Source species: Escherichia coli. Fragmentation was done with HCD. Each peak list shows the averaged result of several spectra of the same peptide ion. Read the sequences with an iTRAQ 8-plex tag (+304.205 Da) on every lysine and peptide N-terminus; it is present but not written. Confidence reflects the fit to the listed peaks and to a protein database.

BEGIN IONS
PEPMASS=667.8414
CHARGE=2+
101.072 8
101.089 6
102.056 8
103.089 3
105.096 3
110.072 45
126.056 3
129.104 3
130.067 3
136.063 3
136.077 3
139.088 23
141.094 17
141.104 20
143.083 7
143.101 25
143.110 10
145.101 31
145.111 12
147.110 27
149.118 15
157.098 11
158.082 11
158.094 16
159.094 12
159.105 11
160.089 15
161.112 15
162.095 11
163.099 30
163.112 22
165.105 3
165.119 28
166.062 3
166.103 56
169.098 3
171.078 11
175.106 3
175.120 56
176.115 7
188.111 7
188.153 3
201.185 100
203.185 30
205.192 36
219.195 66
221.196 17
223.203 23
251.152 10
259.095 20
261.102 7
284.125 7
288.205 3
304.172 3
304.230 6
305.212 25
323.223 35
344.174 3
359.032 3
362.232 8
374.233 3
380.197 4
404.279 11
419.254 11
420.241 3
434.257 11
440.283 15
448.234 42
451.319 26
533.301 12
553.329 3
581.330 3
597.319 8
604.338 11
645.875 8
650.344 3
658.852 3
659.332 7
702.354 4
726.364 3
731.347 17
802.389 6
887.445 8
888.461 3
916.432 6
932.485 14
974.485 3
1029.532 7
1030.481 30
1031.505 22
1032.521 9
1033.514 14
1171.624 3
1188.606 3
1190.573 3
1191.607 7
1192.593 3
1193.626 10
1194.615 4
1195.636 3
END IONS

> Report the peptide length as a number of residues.
It contains 9 residues.

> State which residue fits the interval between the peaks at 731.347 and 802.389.
Gap of 71.042 observed, consistent with residue mass 71.037 for alanine (A).

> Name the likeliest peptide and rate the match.
NNAPADSWR (prob. 99%)

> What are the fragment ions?
158.094: y(1)-17 | 159.094: imm W | 175.120: y(1) | 305.212: tag ion | 344.174: y(2)-17 | 419.254: b(1) | 448.234: y(3) | 533.301: b(2) | 604.338: b(3) | 658.852: p-18^2+ | 659.332: p-17^2+ | 731.347: y(6) | 802.389: y(7) | 887.445: b(6) | 888.461: b(6) iso1 | 916.432: y(8) | 974.485: b(7)